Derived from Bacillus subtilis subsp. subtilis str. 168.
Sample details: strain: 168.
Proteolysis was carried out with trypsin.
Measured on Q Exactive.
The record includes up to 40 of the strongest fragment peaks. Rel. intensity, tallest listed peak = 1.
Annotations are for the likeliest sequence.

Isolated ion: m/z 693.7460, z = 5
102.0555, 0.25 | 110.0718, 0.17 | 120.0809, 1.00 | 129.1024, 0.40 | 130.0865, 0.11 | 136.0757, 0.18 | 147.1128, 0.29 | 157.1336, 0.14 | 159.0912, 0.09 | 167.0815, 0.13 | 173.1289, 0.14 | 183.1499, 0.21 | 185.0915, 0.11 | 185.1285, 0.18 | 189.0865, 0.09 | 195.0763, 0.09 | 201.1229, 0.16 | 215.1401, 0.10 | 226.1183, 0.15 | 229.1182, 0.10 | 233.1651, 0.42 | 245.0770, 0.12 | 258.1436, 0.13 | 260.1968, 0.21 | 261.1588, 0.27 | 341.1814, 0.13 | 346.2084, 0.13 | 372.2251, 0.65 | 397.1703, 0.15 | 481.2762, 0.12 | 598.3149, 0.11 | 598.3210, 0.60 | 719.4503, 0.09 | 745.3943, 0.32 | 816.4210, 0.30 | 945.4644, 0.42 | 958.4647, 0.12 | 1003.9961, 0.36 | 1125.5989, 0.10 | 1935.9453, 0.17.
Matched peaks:
m/z 147.11: y(1)
m/z 372.23: y(3)
m/z 598.32: y(5)
m/z 745.39: y(6)
m/z 816.42: y(7)
m/z 945.46: y(8)
m/z 261.16: b(2)
m/z 1935.95: b(17)
m/z 1004.00: b(18) 2+
m/z 129.10: y(1)-H2O
m/z 130.09: y(1)-NH3
m/z 258.14: y(2)-NH3
m/z 233.17: a(2)
m/z 167.08: int(PS-H2O)
m/z 173.13: int(SL-CO)
m/z 185.09: int(PS)
m/z 201.12: int(SL)
m/z 226.12: int(PQ)
m/z 229.12: int(LD)
m/z 102.06: Imm-E
m/z 110.07: Imm-H
m/z 120.08: Imm-F
Match: IFAELLHEGTQFHPSLDAPSETVEAFPEPQK
Match probability: 0.90
Formula: C158H234N38O50; Monoisotopic mass: 3463.6936 Da; Explained intensity: 74%; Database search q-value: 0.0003; Protein match: Uncharacterized protein YqaP (yqaP, P45913); Protein positions: 259-289; Neutral mass: 3463.694 Da; Residues the ladder does not order: I1-F2, A3-D17, P19-V23, P27-E28, P29-Q30